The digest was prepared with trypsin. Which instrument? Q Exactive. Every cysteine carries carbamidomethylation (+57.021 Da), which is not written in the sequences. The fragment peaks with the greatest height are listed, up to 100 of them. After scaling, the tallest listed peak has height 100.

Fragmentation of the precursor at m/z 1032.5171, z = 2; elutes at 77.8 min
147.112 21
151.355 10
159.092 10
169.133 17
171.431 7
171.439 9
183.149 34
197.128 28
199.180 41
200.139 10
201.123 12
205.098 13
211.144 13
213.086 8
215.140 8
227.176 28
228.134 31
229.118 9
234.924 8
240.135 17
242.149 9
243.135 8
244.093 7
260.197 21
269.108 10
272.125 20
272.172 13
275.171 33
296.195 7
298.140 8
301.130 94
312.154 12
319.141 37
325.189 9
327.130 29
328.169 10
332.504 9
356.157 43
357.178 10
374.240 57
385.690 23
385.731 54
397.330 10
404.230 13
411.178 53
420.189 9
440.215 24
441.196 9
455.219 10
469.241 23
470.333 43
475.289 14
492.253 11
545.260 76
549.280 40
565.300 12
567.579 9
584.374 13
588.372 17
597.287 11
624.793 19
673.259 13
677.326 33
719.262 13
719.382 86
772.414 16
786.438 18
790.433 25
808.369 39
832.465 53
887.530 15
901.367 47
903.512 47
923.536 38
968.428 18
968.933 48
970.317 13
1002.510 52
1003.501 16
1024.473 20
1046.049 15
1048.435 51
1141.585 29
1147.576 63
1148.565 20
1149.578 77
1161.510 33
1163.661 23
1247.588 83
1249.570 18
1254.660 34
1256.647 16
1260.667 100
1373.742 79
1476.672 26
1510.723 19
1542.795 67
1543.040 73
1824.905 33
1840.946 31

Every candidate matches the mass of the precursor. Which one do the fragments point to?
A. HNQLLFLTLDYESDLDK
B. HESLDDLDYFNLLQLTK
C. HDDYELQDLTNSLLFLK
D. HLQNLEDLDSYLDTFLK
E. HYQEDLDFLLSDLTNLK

Answer E: HYQEDLDFLLSDLTNLK. The b and y ions that match come to 1 for A, 2 for B, 4 for C, 2 for D and 14 for E.

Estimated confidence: confident
What each peak is: 1260.67 [y11-H2O], 301.13 [b2], 374.24 [y3], 411.18 [b3-H2O], 1048.44 [b8], 901.37 [b7], 903.51 [y8], 1161.51 [b9], 1476.67 [b12], 790.43 [y7], 1163.66 [y10], 260.20 [y2], 147.11 [y1], 588.37 [y5], 772.41 [y7-H2O], 475.29 [y4], 673.26 [b5]